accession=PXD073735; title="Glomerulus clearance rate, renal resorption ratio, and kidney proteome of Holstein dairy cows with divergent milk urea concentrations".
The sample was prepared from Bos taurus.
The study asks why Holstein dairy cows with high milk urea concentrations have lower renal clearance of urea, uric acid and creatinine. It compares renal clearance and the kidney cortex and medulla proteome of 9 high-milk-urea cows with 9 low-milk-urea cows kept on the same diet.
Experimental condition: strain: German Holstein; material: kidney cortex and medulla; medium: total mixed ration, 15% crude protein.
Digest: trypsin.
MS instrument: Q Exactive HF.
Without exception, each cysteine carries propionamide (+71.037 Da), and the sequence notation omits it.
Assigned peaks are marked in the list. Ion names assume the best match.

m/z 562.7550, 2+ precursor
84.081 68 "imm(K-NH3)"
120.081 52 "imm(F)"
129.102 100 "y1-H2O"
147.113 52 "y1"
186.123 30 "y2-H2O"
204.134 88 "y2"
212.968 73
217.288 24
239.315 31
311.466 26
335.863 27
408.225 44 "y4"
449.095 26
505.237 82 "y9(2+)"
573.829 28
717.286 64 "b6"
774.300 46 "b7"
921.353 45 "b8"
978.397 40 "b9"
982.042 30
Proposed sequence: DRDQSDGFGK
ID confidence: probable
Mods: none
Calculated monoisotopic mass: 1123.4894 Da
Precursor mass error: +5.4 ppm
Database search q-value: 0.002
From protein: Scinderin (SCIN, Q28046)
Species: Bos taurus